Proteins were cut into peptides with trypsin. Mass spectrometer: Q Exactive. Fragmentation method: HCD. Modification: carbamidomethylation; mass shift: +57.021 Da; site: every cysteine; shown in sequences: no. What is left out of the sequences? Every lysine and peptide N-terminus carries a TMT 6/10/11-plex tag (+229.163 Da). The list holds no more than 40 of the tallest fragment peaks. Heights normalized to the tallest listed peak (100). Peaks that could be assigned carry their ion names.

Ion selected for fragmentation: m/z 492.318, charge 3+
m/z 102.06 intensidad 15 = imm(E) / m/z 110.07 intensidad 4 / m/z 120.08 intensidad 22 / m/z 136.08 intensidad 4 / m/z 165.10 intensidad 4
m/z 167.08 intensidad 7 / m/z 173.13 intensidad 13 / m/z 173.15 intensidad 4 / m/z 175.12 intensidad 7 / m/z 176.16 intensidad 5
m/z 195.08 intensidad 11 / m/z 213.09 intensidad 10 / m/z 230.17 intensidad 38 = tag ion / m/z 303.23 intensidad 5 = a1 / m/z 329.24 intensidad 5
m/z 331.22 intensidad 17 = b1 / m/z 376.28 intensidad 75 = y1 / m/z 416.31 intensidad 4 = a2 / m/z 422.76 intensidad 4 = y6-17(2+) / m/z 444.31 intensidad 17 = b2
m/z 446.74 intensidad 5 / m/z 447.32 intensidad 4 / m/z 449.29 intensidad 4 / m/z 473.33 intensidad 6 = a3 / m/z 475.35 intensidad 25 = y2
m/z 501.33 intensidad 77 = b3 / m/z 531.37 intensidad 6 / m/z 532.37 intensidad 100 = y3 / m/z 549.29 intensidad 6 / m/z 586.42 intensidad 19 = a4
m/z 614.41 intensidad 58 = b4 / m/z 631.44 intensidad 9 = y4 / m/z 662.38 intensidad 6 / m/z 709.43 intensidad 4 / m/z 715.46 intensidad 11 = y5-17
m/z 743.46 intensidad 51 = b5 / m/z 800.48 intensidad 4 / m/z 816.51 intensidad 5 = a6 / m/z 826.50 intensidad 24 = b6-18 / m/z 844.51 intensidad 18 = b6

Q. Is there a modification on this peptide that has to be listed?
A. Negative.

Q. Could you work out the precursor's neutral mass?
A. (m/z − 1.00728) × 3 = 1473.932 Da.

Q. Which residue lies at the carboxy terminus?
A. Lysine (K).

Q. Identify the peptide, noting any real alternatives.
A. TIGLETVGVK
Probability: 0.99

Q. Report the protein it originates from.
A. Thioredoxin reductase 1, cytoplasmic (Txnrd1, Q9JMH6, Mus musculus), residues 413 to 422.

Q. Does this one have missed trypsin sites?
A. The peptide contains none.

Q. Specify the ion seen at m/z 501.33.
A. Ion: b3. m/z: 501.33. Corresponds to the first 3 residues (TIG), charge 1+.

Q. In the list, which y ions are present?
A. y1, y2, y3 and y4.